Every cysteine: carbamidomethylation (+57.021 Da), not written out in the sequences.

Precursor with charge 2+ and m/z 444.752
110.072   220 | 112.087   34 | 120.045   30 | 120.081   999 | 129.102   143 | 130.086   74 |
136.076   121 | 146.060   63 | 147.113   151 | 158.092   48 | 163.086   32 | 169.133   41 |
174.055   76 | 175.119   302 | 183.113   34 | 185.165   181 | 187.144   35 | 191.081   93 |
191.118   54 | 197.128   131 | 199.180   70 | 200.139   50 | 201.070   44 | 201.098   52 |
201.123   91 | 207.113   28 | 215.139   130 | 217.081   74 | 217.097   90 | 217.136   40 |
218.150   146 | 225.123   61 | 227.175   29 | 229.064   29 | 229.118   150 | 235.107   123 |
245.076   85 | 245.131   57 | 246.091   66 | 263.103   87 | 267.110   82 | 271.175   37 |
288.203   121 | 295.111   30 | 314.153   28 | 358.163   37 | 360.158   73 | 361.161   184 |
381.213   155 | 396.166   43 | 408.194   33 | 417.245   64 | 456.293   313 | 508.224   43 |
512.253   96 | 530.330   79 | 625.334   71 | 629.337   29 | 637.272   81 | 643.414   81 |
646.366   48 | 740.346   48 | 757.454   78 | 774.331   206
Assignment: MNLLEIR (probable)
PTMs: none
Elemental formula: C38H69N11O11S
Monoisotopic mass: 887.4899 Da
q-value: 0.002
Neutral mass: 887.489 Da
Ion assignments: y1 175.119 | y2 288.203 | y3 417.245 | y4 530.330 | y5 643.414 | y6 757.454 | b2 246.091 | y1-NH3 158.092 | y2-NH3 271.175 | b2-NH3 229.064 | immonium R-NH3 112.087

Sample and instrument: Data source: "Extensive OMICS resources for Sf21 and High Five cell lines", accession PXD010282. Organisms in this study: Spodoptera frugiperda and Trichoplusia ni. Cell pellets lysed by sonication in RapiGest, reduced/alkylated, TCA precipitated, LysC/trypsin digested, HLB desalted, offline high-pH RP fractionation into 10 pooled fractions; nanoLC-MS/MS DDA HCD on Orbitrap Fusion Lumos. The sample: strain: Sf21; material: cells; extract: tryptic peptides, high pH reversed-phase prefractionated; method: MaxQuant Andromeda peak list, HCD FTMS. Enzyme used for proteolysis: trypsin. Where isotope peaks gave a fragment's charge, it was converted to its singly charged m/z.